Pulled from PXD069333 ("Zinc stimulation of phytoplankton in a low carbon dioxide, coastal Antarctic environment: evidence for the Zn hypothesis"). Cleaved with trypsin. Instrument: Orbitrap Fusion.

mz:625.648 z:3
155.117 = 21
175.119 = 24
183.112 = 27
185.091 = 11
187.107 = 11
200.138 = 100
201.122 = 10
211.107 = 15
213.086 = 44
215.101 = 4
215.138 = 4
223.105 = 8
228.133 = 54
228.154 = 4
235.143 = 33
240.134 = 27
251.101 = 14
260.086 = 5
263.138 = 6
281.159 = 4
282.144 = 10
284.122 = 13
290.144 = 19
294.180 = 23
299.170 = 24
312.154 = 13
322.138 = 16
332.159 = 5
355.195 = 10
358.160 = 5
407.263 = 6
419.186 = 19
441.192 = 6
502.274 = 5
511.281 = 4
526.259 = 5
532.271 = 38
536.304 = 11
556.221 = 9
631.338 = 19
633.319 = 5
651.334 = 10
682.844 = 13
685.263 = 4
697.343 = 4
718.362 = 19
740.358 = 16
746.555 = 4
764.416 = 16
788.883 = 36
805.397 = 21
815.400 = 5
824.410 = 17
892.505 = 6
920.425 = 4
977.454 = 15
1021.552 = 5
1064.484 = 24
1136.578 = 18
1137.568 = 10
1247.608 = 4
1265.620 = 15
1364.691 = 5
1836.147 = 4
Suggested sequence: NLAPDVEDEKLDELFK
Confidence: 99%
Explained intensity: 57% | Backbone bonds with an ion: 13 of 15 | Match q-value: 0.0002 | Measured neutral mass: 1873.922 Da | Residues whose order the peaks leave open: N1-L2, F15-K16
Peaks accounted for: 185.09: internal PD-CO; 187.11: internal DV-CO; 200.14: a2; 211.11: b2-NH3; 213.09: internal PD; 215.10: internal DV; 228.13: b2; 281.16: b3-H2O; 282.14: b3-NH3; 284.12: internal APD; 294.18: y2; 299.17: b3; 312.15: internal PDV; 358.16: internal LDE; 407.26: y3; 441.19: internal PDVE; 502.27: y8-H2O^2; 511.28: y8^2; 526.26: y13^3; 536.30: y4; 556.22: internal PDVED; 633.32: y10^2; 651.33: y5; 682.84: y11^2; 685.26: internal PDVEDE; 740.36: y12^2; 764.42: y6; 788.88: y13^2; 815.40: y14-H2O^2; 824.41: y14^2; 892.51: y7; 1021.55: y8; 1136.58: y9; 1247.61: y10-H2O; 1265.62: y10; 1364.69: y11